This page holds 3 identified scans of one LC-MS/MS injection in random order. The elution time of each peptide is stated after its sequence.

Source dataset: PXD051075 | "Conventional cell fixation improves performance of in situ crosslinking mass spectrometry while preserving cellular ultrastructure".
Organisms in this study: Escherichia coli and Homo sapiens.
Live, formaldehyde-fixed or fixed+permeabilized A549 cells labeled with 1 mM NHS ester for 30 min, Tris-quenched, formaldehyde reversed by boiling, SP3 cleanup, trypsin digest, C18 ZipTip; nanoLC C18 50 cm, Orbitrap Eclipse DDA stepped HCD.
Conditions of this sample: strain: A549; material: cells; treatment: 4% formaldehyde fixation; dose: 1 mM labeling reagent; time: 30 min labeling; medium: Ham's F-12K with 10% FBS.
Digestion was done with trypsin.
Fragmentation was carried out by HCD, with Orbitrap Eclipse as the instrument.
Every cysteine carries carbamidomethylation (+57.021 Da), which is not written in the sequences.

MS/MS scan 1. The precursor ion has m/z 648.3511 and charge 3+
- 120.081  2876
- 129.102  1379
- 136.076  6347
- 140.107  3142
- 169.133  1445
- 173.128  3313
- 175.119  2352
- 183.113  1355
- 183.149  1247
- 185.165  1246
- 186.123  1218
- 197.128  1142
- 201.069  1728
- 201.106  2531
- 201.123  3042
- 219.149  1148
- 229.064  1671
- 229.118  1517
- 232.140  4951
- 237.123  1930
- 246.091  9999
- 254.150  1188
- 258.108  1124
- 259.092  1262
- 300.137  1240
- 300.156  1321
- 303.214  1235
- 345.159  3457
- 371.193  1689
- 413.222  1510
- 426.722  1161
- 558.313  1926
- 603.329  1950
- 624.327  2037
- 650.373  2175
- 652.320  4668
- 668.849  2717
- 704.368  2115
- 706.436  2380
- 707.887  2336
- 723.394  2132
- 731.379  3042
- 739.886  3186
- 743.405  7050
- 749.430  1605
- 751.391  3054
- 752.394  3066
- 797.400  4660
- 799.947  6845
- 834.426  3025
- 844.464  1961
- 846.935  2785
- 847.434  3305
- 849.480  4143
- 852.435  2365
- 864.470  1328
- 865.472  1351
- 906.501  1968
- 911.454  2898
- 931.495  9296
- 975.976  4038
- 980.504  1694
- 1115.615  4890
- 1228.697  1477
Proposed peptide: MNVLADALK[Propionyl]SINNAEKR, 90%
Ions assigned:
246.091 b2
931.495 y8
743.405 y13²⁺
799.947 y14²⁺
1115.615 y9
849.480 y15²⁺
345.159 b3
731.379 y6
175.119 y1
707.887 y12²⁺
650.373 y11²⁺
906.501 y16²⁺
844.464 y7
558.313 y9²⁺
371.193 LADA internal
229.064 b2-NH3
1228.697 y10
300.156 LAD internal
303.214 y2
258.108 ADA internal
Retention time: 140.9 min

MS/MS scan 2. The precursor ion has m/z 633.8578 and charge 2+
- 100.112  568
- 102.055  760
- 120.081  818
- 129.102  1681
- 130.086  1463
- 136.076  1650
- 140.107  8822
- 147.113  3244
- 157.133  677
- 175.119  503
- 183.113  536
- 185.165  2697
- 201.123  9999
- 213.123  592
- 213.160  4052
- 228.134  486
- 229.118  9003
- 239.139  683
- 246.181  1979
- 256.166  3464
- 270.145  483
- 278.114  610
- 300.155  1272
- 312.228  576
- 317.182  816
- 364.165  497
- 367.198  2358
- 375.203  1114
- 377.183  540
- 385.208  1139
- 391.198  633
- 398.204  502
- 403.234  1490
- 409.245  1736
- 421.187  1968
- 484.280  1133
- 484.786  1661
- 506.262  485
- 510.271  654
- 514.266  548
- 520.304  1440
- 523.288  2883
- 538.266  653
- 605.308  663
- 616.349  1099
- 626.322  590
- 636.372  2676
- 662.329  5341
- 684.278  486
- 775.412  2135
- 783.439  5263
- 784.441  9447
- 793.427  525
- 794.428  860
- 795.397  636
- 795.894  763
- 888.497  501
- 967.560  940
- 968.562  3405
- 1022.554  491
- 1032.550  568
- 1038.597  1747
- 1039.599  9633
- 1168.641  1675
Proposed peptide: VEAK[Propionyl]FINYVK, 90%
Ions assigned:
201.123 a2
229.118 b2
783.439 y6
147.113 y1
523.288 y4
636.372 y5
367.198 EAK[Propionyl]-H2O internal
246.181 y2
1038.597 y8
409.245 y3
129.102 y1-H2O
136.076 imm. Y
403.234 AK[Propionyl]F internal
130.086 y1-NH3
300.155 b3
385.208 EAK[Propionyl] internal
484.280 b4
375.203 FIN internal
967.560 y7
120.081 imm. F
102.055 imm. E
538.266 FINY internal
391.198 INY internal
377.183 NYV internal
506.262 y4-NH3
Retention time: 104.5 min

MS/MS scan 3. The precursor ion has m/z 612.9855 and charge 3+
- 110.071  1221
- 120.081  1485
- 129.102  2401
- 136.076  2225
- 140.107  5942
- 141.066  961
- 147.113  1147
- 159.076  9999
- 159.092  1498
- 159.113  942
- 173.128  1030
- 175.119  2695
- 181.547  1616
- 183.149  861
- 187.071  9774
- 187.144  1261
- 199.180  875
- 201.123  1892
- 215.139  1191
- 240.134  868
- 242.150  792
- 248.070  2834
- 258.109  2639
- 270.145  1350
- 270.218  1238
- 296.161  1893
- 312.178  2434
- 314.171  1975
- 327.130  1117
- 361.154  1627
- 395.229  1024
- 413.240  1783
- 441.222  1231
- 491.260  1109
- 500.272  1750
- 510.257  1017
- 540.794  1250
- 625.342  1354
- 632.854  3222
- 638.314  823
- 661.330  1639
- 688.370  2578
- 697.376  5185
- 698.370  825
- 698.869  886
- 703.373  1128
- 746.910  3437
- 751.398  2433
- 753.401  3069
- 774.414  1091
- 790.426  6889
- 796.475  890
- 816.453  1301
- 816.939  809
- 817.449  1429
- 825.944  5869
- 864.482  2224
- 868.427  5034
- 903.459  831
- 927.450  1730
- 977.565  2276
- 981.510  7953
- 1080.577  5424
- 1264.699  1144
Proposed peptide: DAASVEK[Propionyl]VLDQK[Propionyl]EHR, 90%
Ions assigned:
159.076 a2
187.071 b2
981.510 y7
790.426 y12²⁺
825.944 y13²⁺
1080.577 y8
697.376 y10²⁺
868.427 y6
746.910 y11²⁺
632.854 y9²⁺
753.401 y5
175.119 y1
258.109 b3
688.370 y10-H2O²⁺
312.178 y2
314.171 EK[Propionyl] internal
296.161 EK[Propionyl]-H2O internal
413.240 VEK[Propionyl] internal
500.272 SVEK[Propionyl] internal
625.342 y4
540.794 y8²⁺
441.222 y3
110.071 imm. H
1264.699 y9
327.130 b4-H2O
491.260 y7²⁺
395.229 VEK[Propionyl]-H2O internal
698.869 b12²⁺
816.939 y13-H2O²⁺
Retention time: 110.9 min